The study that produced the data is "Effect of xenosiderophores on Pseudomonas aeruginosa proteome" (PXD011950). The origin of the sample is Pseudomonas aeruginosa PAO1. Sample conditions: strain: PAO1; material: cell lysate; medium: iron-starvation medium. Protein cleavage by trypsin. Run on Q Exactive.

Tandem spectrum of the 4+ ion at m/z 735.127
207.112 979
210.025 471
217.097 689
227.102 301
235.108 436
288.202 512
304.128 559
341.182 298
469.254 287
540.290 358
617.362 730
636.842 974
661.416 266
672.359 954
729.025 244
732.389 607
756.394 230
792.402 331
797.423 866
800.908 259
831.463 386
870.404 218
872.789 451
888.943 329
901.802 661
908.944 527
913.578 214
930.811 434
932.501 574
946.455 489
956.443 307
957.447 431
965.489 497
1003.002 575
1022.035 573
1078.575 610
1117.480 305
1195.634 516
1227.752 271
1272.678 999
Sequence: FSSPEPHLLLSEQEAPDKTVDSLELR
Confidence in the match: almost certain, 99%
Close rivals: none close
Modified residues: none | Monoisotopic mass: 2936.4767 Da | Backbone bonds with an ion: 16 of 25 | Observed mass: 2936.479 Da
Assigned peaks:
ion	m/z
y2	288.202
y5	617.362
y6	732.389
y7	831.463
y8	932.501
y11	1272.678
y11^2	636.842
y12^2	672.359
y14^2	800.908
y16^2	908.944
y17^2	965.489
y18^2	1022.035
y19^2	1078.575
y21^2	1195.634
y21^3	797.423
y23^3	872.789
y24^3	901.802
y25^3	930.811
b2	235.108
y14-NH3^2	792.402
b2-H2O	217.097
b3-H2O	304.128
a2	207.112
internal-PE	227.102
internal-PDK	341.182